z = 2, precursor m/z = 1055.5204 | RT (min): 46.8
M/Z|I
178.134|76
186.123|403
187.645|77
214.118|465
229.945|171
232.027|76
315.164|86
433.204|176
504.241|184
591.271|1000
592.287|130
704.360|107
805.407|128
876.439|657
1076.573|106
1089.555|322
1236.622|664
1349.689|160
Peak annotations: y4 at 433.204 | y5 at 504.241 | y6 at 591.271 | y7 at 704.360 | y8 at 805.407 | y9 at 876.439 | y11 at 1089.555 | y12 at 1236.622 | y13 at 1349.689 | b2 at 214.118 | b3 at 315.164 | a2 at 186.123
Best candidate: NVTTSEEIFNVATISANGDK
Conf.: 0.99
Molecular formula: C89H144N24O35
Explained intensity: 87%
Cleavages seen: 11 of 19
Protein match: Heat shock protein HSP60 (TGGT1_247550, A0A125YNH1)
Protein positions: 159-178

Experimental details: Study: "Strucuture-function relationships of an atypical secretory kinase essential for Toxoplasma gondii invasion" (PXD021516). This one is from Toxoplasma gondii GT1. Peptides were generated by digestion with trypsin. What were the spectra measured on? Q Exactive Plus.